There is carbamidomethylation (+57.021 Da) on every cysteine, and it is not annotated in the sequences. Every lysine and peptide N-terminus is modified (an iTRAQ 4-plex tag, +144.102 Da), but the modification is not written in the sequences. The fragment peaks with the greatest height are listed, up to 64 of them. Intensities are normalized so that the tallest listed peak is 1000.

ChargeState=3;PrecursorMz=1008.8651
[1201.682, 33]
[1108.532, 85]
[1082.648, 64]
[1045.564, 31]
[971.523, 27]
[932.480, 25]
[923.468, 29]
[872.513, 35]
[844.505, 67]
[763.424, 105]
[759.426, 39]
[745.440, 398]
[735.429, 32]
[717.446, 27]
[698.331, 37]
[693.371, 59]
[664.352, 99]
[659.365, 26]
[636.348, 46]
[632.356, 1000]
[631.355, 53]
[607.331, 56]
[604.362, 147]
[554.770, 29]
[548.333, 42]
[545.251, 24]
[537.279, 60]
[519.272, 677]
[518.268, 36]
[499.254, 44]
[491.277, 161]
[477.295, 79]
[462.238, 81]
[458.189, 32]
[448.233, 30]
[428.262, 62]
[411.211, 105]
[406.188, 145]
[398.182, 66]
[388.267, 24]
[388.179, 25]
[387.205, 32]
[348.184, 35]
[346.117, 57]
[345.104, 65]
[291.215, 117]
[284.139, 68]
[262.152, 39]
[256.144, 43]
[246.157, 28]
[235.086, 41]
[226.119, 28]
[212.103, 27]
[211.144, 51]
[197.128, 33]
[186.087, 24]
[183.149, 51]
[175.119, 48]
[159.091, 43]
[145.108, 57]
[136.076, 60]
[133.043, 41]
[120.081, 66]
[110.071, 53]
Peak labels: 291.215 (y1) | 411.211 (b2) | 763.424 (b6) | 664.352 (b5) | 1108.532 (b9) | 477.295 (y2) | 120.081 (F immonium) | 1082.648 (y8-CH4SO) | 145.108 (intact tag) | 607.331 (b4) | 110.071 (H immonium) | 159.091 (W immonium) | 548.333 (y3) | 133.043 (C(cam) immonium) | 759.426 (y5-CH4SO) | 872.513 (y6-CH4SO) | 735.429 (a6) | 554.770 (b9++) | 659.365 (y4-NH3)
Sequence: HEPVGVCGQIIPWNFPLLM(ox)QAWK [0.90]
Modified residues: oxidation on M19 | Theoretical neutral mass: 3023.5757 Da | Mass error: -0.8 ppm | Matched intensity: 22% | Bonds covered: 8 of 22 | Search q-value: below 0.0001 | Protein match: Aldehyde dehydrogenase, mitochondrial (Aldh2, P47738) | Species: Mus musculus | Residues the ladder does not order: H1-E2, P3-V4, C7-Q9, I10-Q20

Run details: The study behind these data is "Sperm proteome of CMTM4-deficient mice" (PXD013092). Species of origin: Mus musculus. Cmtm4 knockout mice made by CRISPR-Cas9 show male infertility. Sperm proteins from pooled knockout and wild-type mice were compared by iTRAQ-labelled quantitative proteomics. Conditions of this sample: material: sperm; itraq mix: Cmtm4 knockout and wild type. Digestion: trypsin. The instrument in this experiment was Q Exactive.